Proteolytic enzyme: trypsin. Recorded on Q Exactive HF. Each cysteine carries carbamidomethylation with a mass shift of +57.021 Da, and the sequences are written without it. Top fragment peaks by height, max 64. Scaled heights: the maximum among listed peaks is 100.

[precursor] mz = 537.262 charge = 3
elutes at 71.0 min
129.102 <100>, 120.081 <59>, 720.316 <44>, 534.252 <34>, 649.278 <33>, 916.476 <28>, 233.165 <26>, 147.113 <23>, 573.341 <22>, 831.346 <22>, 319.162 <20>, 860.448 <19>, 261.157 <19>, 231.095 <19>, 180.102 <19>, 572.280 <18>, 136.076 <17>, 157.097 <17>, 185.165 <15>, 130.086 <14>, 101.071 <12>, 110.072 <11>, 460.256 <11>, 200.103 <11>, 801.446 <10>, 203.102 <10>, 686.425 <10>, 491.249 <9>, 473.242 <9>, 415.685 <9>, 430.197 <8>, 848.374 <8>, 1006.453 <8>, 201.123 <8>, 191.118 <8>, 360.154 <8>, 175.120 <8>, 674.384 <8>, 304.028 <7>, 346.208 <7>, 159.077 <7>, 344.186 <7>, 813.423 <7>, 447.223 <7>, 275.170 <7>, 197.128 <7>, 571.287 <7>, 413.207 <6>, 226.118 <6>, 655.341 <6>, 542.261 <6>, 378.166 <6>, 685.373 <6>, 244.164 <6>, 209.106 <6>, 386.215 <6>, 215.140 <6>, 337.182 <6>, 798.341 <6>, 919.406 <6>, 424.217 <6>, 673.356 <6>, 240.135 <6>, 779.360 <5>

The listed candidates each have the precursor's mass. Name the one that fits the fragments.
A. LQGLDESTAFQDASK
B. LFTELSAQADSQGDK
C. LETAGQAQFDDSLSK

Answer: B

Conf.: 99%
Peaks accounted for: 147.113 = y1+ +K; 319.162 = y3+ +GD; 447.223 = y4+ +Q; 534.252 = y5+ +S; 649.278 = y6+ +D; 720.316 = y7+ +A; 848.374 = y8+ +Q; 919.406 = y9+ +A; 1006.453 = y10+ +S; 261.157 = b2+ +LF; 491.249 = b4+ +TE; 129.102 = y1-H2O+; 130.086 = y1-NH3+; 430.197 = y4-NH3+; 831.346 = y8-NH3+; 415.685 = y8-H2O++; 473.242 = b4-H2O+; 673.356 = b6-H2O+; 233.165 = a2+; 159.077 = internal SA; 200.103 = internal AQ; 201.123 = internal LS; 360.154 = internal FTE-H2O; 378.166 = internal FTE; 101.071 = Q immonium; 120.081 = F immonium